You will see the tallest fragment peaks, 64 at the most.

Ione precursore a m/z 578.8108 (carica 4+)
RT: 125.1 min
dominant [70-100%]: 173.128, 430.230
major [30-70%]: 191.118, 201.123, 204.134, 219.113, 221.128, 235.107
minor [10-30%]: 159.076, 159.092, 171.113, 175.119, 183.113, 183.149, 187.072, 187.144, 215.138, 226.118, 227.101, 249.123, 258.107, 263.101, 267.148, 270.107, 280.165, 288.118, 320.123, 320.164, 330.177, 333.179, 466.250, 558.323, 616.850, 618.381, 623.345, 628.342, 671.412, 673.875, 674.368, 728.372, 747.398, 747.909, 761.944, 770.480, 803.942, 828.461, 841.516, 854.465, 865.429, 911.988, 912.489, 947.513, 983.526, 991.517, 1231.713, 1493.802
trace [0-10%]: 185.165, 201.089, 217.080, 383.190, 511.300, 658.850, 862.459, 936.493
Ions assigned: {"a2": 173.128, "b2-18": 183.113, "b2": 201.123, "y2": 204.134, "internal AAD": 258.107, "internal ADT-18": 270.107, "internal ADT": 288.118, "b3-18": 330.177, "y3": 333.179, "y4": 430.230, "y5": 558.323, "b17(3+)": 628.342, "y6": 671.412, "y12(2+)": 673.875, "y13(2+)": 747.398, "y7": 770.480, "y14(2+)": 803.942, "y8": 841.516, "y15(2+)": 854.465, "y16(2+)": 911.988, "y16(2+) 13C": 912.489, "y17(2+)": 947.513, "y11": 1231.713, "y13": 1493.802}
Proposed sequence: VTFAADTLFDFDKAVLKPEGK
How sure: very high, 99%
Next best: none close
Modified residues: none | Precursor error: +1.8 ppm | Intensity explained: 44% | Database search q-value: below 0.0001 | Source protein: Outer membrane protein or related peptidoglycan-associated (Lipo)protein (ompA, Q1LQH8) | Residues: 94-114 | Taxon: Cupriavidus metallidurans | Observed mass: 2311.214 Da | Order taken from the database: V1-T2, F3-A4, F11-K13, G20-K21

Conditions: Organism(s): Cupriavidus metallidurans CH34. Sample details: medium: Tris-buffered mineral salt medium with sodium gluconate. Protein digestion was performed with trypsin. The instrument in this experiment was Orbitrap Exploris 480; ions were fragmented by HCD.